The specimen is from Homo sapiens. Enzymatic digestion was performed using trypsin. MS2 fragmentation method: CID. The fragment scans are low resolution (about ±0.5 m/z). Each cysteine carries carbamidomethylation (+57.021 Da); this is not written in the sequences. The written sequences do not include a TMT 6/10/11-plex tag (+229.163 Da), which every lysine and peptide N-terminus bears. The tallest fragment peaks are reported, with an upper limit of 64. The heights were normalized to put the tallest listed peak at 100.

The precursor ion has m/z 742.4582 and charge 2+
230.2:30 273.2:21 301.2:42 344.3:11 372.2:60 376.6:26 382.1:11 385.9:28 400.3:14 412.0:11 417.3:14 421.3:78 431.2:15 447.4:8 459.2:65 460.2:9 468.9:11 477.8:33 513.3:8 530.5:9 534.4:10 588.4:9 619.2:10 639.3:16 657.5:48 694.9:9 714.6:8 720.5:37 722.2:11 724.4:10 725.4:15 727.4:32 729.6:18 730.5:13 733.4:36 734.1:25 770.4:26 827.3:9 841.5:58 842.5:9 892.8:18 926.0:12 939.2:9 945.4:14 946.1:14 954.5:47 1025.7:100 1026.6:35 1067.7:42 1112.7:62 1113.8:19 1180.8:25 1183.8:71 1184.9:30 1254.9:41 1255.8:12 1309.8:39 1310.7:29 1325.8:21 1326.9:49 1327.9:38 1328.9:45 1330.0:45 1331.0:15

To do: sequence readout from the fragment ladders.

The precursor is at m/z 742.4582, its charge is 2+, and its neutral mass is 1482.902 Da.

The y series goes from the C-terminus, and its starting value is water plus a proton (19.018):
y? 417.3: +398.3 = a stretch that the mass alone does not identify
y? 1025.7: +608.4 = a stretch that the mass alone does not identify
y? 1112.7: +87.0 = S
y? 1183.8: +71.1 = A
Gap between the last y ion and the whole peptide (MH+): 300.1 = A with the terminal +229.16

b series, read from the N-terminus, beginning at a proton (1.007):
b1 301.2: +300.2 = A with the terminal +229.16
b2 372.2: +71.0 = A
b3 459.2: +87.0 = S
b5 657.5: +198.3 = a gap (could be P + T, or V + V, in either order)
b6 770.4: +112.9 = L/I
b7 841.5: +71.1 = A
b8 954.5: +113.0 = L/I
b9 1067.7: +113.2 = L/I
b10 1180.8: +113.1 = L/I
b11 1309.8: +129.0 = E
Step from the last b ion to MH+ less water: 156.1 = R

Sequence with mass gaps: AAS[gap 198.3]LALLLER. Read L as L or I.

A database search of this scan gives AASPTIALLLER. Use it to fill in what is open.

198.3: PT, 198.100 by calculation
Peptide mass: 1482.897 Da (calculated).

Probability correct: 99%
Fragment annotation:
* 273.2 = a1
* 301.2 = b1
* 344.3 = a2
* 372.2 = b2
* 400.3 = y3-NH3
* 417.3 = y3
* 431.2 = a3
* 459.2 = b3
* 460.2 = b3 isotope
* 513.3 = y4-NH3 or y9++
* 639.3 = b5-H2O
* 657.5 = b5
* 733.4 = precursor-H2O++
* 770.4 = b6
* 841.5 = b7
* 842.5 = b7 isotope
* 954.5 = b8
* 1025.7 = y9
* 1026.6 = y9 isotope
* 1067.7 = b9
* 1112.7 = y10
* 1113.8 = y10 isotope
* 1180.8 = b10
* 1183.8 = y11
* 1184.9 = y11 isotope
* 1309.8 = b11
* 1310.7 = b11 isotope